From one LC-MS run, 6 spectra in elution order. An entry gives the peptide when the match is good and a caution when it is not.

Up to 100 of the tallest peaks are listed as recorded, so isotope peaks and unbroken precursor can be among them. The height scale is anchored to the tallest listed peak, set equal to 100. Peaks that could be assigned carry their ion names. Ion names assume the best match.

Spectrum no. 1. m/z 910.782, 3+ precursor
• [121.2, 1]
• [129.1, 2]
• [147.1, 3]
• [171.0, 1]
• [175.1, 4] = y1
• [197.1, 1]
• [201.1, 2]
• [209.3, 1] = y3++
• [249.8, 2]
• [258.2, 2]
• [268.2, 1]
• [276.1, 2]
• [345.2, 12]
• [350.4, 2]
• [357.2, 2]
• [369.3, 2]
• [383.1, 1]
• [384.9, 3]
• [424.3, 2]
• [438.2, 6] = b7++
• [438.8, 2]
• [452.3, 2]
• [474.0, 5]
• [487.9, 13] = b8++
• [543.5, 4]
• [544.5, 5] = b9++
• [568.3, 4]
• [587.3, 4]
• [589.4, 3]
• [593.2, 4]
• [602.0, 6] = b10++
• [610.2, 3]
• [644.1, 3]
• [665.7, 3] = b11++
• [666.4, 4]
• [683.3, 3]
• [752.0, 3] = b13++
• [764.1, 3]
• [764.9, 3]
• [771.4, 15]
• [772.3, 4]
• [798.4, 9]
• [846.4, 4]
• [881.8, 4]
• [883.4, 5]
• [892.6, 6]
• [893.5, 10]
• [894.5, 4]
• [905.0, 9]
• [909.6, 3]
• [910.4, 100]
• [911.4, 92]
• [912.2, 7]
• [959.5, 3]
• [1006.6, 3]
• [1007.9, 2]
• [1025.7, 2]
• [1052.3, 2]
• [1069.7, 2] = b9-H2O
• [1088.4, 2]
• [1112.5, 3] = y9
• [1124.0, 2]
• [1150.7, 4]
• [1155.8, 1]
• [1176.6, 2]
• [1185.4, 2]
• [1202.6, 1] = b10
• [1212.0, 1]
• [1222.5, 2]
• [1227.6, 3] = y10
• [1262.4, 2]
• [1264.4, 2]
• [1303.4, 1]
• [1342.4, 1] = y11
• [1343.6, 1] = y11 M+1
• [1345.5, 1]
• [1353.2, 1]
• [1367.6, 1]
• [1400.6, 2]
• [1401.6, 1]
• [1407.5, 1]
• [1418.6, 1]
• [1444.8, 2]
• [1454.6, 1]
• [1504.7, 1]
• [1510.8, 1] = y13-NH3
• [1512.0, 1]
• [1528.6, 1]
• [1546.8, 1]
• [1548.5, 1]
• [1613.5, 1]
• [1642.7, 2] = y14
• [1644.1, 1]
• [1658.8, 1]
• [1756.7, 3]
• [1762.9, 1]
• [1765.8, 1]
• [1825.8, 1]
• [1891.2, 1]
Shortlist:
* RVKPQEHVIDQGDDGDNFYVIER as its M+1 isotope, 99%

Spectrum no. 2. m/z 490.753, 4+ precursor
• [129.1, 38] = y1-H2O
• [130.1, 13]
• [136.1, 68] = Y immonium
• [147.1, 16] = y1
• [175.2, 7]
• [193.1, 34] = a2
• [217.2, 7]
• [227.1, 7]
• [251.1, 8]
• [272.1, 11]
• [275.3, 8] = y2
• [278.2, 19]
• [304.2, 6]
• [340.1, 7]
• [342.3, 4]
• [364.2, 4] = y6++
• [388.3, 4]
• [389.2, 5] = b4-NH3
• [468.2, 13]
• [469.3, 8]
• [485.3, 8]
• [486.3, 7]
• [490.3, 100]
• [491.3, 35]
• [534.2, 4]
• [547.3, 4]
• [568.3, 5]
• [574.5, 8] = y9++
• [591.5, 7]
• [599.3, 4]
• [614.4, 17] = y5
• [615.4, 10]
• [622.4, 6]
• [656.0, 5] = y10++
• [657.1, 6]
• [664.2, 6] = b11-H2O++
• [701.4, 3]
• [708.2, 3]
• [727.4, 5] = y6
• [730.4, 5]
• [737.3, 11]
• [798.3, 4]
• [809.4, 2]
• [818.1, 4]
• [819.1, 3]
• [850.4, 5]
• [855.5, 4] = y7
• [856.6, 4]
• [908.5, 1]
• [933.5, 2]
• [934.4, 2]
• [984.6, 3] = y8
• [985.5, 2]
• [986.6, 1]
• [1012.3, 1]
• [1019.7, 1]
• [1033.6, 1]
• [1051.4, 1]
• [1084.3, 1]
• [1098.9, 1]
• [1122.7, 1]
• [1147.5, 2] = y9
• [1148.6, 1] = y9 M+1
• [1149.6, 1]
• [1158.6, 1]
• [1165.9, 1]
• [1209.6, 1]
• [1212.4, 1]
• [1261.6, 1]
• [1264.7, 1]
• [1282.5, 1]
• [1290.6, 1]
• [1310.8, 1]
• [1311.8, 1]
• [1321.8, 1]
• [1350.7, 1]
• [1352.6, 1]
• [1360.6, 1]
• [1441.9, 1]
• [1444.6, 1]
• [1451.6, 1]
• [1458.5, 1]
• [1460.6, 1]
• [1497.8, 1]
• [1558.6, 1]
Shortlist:
* GYNANEYYEKLPELKK as its M+1 isotope, 80%
* KGYNANEYYEKLPELK as its M+1 isotope, 5%
More than one peptide fits the precursor and some of the fragments.

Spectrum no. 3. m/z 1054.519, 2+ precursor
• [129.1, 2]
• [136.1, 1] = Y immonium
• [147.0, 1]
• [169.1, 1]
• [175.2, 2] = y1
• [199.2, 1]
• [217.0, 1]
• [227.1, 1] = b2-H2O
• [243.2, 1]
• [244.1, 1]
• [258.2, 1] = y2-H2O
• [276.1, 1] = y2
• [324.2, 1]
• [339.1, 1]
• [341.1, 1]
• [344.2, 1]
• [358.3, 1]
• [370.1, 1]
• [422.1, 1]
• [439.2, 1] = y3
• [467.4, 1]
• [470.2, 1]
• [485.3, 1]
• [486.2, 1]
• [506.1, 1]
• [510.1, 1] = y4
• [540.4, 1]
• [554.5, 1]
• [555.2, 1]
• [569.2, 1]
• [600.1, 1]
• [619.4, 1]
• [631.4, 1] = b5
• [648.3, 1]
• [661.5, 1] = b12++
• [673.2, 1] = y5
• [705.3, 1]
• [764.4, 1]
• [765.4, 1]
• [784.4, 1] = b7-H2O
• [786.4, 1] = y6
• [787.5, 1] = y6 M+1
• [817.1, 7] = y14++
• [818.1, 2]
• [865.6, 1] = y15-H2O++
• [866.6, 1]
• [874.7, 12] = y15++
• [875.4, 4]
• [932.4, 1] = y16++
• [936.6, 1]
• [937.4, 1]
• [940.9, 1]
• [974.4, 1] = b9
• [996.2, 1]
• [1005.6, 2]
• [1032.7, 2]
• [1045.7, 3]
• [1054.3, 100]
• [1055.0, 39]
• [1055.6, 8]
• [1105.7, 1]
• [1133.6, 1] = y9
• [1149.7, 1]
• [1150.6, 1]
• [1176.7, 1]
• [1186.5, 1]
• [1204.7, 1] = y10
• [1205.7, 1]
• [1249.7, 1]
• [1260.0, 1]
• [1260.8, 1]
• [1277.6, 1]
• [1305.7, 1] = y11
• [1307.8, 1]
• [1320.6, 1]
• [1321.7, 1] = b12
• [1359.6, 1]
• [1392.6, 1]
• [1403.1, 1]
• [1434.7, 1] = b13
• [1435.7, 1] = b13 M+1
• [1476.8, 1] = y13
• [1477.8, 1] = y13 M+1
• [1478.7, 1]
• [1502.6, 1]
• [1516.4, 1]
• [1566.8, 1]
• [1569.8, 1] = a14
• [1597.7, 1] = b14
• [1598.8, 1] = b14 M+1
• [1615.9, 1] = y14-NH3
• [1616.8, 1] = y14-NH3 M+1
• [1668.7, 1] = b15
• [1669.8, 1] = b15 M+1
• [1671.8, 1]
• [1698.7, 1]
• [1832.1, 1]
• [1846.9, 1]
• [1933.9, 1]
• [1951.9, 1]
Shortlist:
* MLDDRGNTAAYLLYAYTR as its M+1 isotope, 99%

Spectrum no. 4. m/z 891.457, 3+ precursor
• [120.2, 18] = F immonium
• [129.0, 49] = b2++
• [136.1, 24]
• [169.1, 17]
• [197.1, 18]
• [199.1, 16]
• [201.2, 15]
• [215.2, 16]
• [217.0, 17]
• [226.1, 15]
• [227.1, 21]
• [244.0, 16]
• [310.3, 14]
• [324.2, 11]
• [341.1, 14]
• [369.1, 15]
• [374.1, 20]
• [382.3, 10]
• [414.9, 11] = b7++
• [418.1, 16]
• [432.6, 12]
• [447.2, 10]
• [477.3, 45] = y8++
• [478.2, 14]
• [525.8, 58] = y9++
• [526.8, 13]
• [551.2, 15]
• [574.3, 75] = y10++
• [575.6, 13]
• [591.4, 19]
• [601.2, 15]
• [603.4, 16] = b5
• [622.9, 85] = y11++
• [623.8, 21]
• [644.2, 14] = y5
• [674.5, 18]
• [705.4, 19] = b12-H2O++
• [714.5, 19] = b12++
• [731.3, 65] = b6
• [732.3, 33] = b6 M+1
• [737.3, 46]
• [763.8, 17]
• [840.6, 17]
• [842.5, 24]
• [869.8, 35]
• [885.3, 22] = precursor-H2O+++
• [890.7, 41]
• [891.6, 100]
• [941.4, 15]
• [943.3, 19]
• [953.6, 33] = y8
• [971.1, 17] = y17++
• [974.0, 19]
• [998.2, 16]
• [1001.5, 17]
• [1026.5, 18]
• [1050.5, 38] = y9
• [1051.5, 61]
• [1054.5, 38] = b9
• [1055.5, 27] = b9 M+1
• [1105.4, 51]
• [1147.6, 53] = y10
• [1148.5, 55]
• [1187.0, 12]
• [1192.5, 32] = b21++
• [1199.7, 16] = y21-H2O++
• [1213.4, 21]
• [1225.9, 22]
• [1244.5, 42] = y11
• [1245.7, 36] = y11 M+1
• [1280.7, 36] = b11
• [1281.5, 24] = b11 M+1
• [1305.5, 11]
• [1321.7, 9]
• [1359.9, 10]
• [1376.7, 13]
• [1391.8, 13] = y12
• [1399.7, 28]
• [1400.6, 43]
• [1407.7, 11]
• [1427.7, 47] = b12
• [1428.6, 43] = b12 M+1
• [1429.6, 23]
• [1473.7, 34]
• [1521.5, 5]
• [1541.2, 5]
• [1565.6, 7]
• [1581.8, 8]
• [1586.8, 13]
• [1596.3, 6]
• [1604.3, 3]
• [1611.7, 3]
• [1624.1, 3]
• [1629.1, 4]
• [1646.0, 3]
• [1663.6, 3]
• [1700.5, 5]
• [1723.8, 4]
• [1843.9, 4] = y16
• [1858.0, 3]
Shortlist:
* VREAFQPPEPEFPPPPPDLDQLR as its M+1 isotope, 99%

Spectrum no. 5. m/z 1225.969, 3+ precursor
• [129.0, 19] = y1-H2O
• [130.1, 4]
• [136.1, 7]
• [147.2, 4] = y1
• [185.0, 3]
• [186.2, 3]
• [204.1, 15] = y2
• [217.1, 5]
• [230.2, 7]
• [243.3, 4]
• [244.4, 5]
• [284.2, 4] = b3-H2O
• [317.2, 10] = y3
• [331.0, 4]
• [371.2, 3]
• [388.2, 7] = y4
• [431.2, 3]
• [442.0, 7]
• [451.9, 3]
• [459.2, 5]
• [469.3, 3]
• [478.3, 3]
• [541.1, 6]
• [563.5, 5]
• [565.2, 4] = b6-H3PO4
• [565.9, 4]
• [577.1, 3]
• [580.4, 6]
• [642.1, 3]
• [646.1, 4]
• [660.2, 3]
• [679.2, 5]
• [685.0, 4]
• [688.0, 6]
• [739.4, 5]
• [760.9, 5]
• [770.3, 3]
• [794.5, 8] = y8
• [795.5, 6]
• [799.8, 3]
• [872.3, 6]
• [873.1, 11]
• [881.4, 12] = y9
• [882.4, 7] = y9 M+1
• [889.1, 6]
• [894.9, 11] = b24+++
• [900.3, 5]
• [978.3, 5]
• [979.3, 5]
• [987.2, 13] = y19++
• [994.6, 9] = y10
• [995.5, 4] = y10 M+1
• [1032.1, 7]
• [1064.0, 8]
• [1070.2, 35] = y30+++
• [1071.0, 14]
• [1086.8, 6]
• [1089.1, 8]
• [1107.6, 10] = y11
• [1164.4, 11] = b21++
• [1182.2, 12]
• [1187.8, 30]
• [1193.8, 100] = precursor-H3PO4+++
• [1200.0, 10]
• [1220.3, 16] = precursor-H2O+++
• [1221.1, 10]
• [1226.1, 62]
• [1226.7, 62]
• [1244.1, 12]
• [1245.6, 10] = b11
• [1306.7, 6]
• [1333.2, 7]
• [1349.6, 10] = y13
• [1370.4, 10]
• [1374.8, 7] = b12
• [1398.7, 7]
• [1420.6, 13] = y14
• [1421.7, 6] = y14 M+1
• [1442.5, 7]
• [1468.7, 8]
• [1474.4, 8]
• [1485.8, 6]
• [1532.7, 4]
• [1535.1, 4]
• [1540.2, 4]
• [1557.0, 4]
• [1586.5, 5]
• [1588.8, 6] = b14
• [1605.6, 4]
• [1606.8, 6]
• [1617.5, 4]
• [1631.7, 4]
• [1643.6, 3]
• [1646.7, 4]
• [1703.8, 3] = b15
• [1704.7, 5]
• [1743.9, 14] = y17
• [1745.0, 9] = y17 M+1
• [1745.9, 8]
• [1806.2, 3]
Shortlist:
* LTSS(ph)PPRDVVIEVDDTKPLLANQLLSSMSTAIGK, 45%
* LTS(ph)SPPRDVVIEVDDTKPLLANQLLSSMSTAIGK, 20%
* LT(ph)SSPPRDVVIEVDDTKPLLANQLLSSMSTAIGK, 20%
Same sequence; the site is what is uncertain.

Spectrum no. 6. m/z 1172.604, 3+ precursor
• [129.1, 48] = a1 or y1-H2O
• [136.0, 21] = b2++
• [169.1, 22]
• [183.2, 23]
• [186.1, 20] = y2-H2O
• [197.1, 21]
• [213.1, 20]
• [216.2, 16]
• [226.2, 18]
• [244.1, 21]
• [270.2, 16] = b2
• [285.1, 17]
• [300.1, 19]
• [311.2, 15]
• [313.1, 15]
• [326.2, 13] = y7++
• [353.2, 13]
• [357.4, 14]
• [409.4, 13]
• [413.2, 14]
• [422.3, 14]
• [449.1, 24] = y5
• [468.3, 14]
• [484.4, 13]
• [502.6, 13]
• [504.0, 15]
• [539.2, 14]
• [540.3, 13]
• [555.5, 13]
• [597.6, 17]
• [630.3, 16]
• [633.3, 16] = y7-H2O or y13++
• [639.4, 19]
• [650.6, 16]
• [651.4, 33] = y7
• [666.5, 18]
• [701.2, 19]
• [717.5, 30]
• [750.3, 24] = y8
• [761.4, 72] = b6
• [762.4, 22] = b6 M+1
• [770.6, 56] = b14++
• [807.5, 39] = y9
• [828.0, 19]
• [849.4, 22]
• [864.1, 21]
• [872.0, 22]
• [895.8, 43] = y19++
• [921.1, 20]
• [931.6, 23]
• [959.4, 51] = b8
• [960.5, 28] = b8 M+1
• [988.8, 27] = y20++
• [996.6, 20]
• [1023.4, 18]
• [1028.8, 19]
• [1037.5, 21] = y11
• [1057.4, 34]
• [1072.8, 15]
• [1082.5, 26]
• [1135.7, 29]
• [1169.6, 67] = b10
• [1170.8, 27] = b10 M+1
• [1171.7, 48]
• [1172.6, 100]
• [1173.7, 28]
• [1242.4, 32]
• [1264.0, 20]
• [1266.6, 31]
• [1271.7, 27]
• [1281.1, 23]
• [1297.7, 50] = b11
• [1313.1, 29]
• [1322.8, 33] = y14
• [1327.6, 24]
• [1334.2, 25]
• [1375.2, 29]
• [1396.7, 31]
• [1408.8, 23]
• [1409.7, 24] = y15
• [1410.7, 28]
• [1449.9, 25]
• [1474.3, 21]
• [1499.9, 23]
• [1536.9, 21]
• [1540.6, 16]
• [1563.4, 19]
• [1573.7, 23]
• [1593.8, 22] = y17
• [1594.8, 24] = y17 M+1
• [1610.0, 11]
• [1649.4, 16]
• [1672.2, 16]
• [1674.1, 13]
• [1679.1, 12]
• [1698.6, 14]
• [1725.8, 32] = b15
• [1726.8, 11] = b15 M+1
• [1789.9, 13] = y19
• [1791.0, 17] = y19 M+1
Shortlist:
* RLNFTEPTPIQGQGWPVALSGLDMVGVAMTGSGK as its M+1 isotope, 98%

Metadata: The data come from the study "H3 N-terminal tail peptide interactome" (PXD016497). The sample was taken from Xenopus laevis. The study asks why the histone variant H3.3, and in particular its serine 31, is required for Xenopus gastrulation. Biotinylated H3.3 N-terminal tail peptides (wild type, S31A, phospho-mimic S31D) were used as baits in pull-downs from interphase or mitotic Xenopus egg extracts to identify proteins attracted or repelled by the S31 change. Sample conditions: material: egg extract; extract: biotinylated H3.3 N-terminal tail peptide pull-down, streptavidin beads. The digesting enzyme was trypsin. Acquisition: HCD on Orbitrap Fusion. Expect fragment mass errors of up to 0.5 m/z.